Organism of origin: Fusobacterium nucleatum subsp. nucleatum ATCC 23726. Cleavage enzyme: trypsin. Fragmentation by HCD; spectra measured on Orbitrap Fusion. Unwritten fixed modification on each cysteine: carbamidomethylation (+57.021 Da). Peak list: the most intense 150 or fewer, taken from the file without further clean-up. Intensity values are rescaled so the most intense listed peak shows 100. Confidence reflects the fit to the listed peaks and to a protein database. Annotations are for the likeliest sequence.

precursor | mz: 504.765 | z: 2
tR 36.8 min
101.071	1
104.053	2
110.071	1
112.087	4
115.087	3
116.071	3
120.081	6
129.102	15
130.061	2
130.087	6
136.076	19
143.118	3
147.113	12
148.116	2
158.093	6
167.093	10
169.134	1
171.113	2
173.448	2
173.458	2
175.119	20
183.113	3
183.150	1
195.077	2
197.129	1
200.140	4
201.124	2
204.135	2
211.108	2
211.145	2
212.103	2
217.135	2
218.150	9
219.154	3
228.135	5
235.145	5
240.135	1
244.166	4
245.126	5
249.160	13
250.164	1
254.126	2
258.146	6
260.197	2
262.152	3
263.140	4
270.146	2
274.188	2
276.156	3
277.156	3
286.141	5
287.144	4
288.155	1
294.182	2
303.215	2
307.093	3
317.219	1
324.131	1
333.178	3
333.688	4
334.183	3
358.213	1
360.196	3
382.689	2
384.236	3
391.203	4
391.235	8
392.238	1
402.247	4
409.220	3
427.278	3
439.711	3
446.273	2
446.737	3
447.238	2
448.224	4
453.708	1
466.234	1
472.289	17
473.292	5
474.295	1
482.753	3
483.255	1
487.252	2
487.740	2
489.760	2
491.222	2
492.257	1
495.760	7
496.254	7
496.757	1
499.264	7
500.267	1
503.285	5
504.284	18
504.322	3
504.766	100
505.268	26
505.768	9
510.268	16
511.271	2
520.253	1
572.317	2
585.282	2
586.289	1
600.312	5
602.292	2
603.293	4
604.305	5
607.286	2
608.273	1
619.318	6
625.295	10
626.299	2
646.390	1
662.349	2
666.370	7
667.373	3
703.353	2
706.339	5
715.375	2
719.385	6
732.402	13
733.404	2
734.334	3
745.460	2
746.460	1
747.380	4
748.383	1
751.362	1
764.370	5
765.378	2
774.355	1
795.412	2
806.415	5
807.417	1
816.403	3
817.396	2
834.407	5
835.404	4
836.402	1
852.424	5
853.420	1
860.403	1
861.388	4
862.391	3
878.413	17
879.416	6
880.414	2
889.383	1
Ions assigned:
112.087 → imm R-NH3
120.081 → imm F
158.093 → y1-NH3+
175.119 → y1+
200.140 → a2+
211.108 → b2-NH3+
228.135 → b2+
245.126 → y2-NH3+
262.152 → y2+
382.689 → y6-NH3++
384.236 → b3+
391.203 → y6++
409.220 → y3+
439.711 → y7-NH3++
448.224 → y7++
492.257 → y4-H2O+
495.760 → precursor-H2O++
496.254 → precursor-NH3++
496.757 → precursor-NH3++ isotope
499.264 → b4+
500.267 → b4+ isotope
504.766 → precursor++
505.268 → precursor++ isotope
505.768 → precursor++ 2nd isotope
510.268 → y4+
511.271 → y4+ isotope
520.253 → internal RDTF
572.317 → a5+
600.312 → b5+
607.286 → y5-H2O+
608.273 → y5-NH3+
625.295 → y5+
626.299 → y5+ isotope
719.385 → a6+
747.380 → b6+
748.383 → b6+ isotope
764.370 → y6-NH3+
765.378 → y6-NH3+ isotope
806.415 → a7+
807.417 → a7+ isotope
816.403 → b7-H2O+
834.407 → b7+
835.404 → b7+ isotope
836.402 → b7+ 2nd isotope
878.413 → y7-NH3+
879.416 → y7-NH3+ isotope
880.414 → y7-NH3+ 2nd isotope
First choice: INRDTFSR
Conf.: 0.99
Molecular formula: C42H69N15O14
Theoretical neutral mass: 1007.5148 Da
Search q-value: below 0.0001
Protein: Galactose-1-phosphate uridylyltransferase (galT, Q8RHC9)
Protein positions: 234-241
Organism: Fusobacterium nucleatum
Precursor neutral mass: 1007.515 Da
Order not fixed by the main ion series: none